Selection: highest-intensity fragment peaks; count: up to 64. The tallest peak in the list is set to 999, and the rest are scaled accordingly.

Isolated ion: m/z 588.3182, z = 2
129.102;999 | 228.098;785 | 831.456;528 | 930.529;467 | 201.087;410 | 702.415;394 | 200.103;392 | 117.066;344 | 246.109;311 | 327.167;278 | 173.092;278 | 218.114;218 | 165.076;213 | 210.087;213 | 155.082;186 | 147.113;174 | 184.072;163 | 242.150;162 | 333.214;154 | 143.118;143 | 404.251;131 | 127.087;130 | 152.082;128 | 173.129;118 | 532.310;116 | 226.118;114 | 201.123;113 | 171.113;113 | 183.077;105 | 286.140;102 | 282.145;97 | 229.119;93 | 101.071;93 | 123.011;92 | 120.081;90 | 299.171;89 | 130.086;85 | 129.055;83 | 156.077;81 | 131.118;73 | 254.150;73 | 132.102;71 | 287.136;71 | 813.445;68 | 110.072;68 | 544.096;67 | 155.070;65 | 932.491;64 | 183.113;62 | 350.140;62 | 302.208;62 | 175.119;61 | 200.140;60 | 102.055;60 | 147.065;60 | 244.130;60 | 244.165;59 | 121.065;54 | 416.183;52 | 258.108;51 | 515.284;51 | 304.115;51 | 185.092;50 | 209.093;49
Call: [Carbamidomethyl]-STVEGIQASVK - 65%
Neutral mass: 1174.622 Da
Annotation:
129.102;999 y1-H2O | 228.098;785 b2-H2O | 831.456;528 y8 | 930.529;467 y9 | 201.087;410 unassigned | 702.415;394 y7 | 200.103;392 unassigned | 117.066;344 a1 | 246.109;311 b2 | 327.167;278 b3-H2O | 173.092;278 unassigned | 218.114;218 a2 | 165.076;213 unassigned | 210.087;213 unassigned | 155.082;186 unassigned | 147.113;174 y1 | 184.072;163 unassigned | 242.150;162 unassigned | 333.214;154 y3 | 143.118;143 unassigned | 404.251;131 y4 | 127.087;130 unassigned | 152.082;128 unassigned | 173.129;118 unassigned | 532.310;116 y5 | 226.118;114 unassigned | 201.123;113 unassigned | 171.113;113 unassigned | 183.077;105 unassigned | 286.140;102 internal-VEG | 282.145;97 unassigned | 229.119;93 unassigned | 101.071;93 Q immonium | 123.011;92 unassigned | 120.081;90 unassigned | 299.171;89 internal-GIQ | 130.086;85 y1-NH3 | 129.055;83 unassigned | 156.077;81 unassigned | 131.118;73 unassigned | 254.150;73 unassigned | 132.102;71 unassigned | 287.136;71 internal-QAS | 813.445;68 y8-H2O | 110.072;68 unassigned | 544.096;67 unassigned | 155.070;65 unassigned | 932.491;64 unassigned | 183.113;62 unassigned | 350.140;62 unassigned | 302.208;62 unassigned | 175.119;61 unassigned | 200.140;60 unassigned | 102.055;60 E immonium | 147.065;60 unassigned | 244.130;60 unassigned | 244.165;59 unassigned | 121.065;54 unassigned | 416.183;52 unassigned | 258.108;51 unassigned | 515.284;51 y5-NH3 | 304.115;51 unassigned | 185.092;50 unassigned | 209.093;49 unassigned

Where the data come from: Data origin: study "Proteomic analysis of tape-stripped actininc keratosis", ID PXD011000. The sample analysed here came from Homo sapiens. Experimental condition: material: skin stratum corneum (tape strip); clinical group: normal skin. Digestion enzyme: trypsin. Instrument used: Q Exactive. Fragmentation used: HCD.